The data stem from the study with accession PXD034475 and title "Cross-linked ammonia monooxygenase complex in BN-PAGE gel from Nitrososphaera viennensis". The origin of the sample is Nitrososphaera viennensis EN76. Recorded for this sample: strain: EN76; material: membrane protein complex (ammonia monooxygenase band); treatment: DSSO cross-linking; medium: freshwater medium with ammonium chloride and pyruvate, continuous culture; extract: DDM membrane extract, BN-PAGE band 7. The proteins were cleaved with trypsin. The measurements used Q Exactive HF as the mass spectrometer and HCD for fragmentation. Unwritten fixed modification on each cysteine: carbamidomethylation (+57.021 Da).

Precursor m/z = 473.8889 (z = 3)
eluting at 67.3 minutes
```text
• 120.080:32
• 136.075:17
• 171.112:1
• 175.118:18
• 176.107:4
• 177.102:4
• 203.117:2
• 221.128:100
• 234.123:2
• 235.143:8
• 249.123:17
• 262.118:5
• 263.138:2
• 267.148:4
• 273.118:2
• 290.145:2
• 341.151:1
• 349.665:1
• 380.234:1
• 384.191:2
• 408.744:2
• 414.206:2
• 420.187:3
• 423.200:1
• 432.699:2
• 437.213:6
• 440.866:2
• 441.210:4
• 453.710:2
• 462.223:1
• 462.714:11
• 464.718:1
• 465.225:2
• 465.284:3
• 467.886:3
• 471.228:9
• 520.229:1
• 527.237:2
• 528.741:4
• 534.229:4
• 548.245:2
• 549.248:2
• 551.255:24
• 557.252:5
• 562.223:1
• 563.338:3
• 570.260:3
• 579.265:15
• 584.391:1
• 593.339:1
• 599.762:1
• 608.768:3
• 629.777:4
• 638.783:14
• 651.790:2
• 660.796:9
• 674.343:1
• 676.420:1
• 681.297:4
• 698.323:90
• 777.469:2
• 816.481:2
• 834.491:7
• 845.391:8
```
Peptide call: unknown
Precursor neutral mass: 1418.645 Da